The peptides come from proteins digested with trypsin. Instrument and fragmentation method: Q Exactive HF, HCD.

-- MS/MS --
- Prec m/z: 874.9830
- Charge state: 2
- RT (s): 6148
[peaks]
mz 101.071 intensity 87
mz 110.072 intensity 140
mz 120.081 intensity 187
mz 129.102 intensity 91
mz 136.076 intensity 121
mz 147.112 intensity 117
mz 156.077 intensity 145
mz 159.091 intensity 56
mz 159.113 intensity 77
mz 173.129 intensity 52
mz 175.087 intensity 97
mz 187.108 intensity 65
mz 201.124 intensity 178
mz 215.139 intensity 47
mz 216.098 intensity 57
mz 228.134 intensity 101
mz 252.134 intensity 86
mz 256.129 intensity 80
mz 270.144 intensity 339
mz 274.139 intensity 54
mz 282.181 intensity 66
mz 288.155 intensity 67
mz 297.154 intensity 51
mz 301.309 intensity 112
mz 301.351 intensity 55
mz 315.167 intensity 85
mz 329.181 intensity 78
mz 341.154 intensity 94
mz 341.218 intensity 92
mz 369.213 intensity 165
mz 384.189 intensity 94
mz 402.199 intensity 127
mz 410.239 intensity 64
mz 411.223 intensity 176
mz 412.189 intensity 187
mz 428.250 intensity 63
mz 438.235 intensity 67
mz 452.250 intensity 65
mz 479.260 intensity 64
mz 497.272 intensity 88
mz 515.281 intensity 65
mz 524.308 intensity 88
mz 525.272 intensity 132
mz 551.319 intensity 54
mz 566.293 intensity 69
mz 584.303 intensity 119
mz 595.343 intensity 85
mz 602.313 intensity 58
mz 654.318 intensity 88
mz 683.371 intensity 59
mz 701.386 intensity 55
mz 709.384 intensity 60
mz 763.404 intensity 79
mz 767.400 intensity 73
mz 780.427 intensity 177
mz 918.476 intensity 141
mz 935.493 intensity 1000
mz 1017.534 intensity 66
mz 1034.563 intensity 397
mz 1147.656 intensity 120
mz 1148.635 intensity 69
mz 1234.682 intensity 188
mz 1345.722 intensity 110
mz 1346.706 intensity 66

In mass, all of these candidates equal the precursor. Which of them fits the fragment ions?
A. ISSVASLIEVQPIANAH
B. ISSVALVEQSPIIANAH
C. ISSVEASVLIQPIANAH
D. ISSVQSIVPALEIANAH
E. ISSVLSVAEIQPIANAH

ISSVQSIVPALEIANAH, candidate D.

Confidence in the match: 0.99
Ion assignments: {"101.071": "imm. Q", "110.072": "imm. H", "156.077": "y1", "159.113": "SV-CO internal", "173.129": "a2", "187.108": "SV internal", "201.124": "b2", "216.098": "QS internal", "228.134": "VQ internal", "256.129": "SSV-H2O internal", "270.144": "b3-H2O", "274.139": "SSV internal", "282.181": "PAL internal", "288.155": "b3", "297.154": "SVQ-H2O internal", "315.167": "SVQ internal", "329.181": "QSI internal", "341.154": "y3", "369.213": "b4-H2O", "402.199": "SSVQ internal", "411.223": "PALE internal", "412.189": "y4", "428.250": "VQSI internal", "497.272": "b5-H2O", "515.281": "b5", "524.308": "PALEI internal", "525.272": "y5", "584.303": "b6-H2O", "595.343": "PALEIA internal", "602.313": "b6", "654.318": "y6", "767.400": "y7", "918.476": "y9-NH3", "935.493": "y9", "1017.534": "y10-NH3", "1034.563": "y10", "1147.656": "y11", "1234.682": "y12", "1345.722": "y13-NH3"}